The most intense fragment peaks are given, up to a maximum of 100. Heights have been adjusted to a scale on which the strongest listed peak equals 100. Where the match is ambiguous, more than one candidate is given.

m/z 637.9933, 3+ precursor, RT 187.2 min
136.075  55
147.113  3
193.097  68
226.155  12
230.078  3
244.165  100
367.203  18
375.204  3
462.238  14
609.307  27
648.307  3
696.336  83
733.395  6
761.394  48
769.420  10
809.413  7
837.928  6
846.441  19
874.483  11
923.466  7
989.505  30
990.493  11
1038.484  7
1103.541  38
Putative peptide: GYGDRVLIDNLSFSMPK
Probability: 0.90
Runners-up: GYGDRVLIDNLSFAM[Oxidation]PK 0.10
More than one sequence is compatible with the scan.
Mods: none; Monoisotopic mass: 1910.9560 Da; Mass error: +1.1 ppm; Matched intensity: 93%; Bond coverage: 12 of 16; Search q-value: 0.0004; Source protein: Energy-dependent translational throttle protein EttA (ettA, Q88Q24); Organism: Pseudomonas putida; Observed mass: 1910.958 Da; Order taken from the database: G1-Y2, G3-V6
Ion assignments (top candidate):
136.075 imm Y
147.113 y1
193.097 a2
226.155 y2-H2O
230.078 int(DN)
244.165 y2
375.204 y3
462.238 y4
609.307 y5
648.307 b6
696.336 y6
733.395 a7
761.394 b7
809.413 y7
837.928 y15-NH3++
846.441 y15++
874.483 b8
923.466 y8
989.505 b9
1038.484 y9
1103.541 b10

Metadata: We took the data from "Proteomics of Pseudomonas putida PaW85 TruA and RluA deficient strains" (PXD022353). The material is from Pseudomonas putida KT2440. The sample: strain: PaW85 (KT2440 isogenic); material: whole cells; genotype: wild type; medium: M9 glucose + casamino acids; time: mid-log phase. The protease used was trypsin. The mass spectrometer used for acquisition was LTQ Orbitrap XL.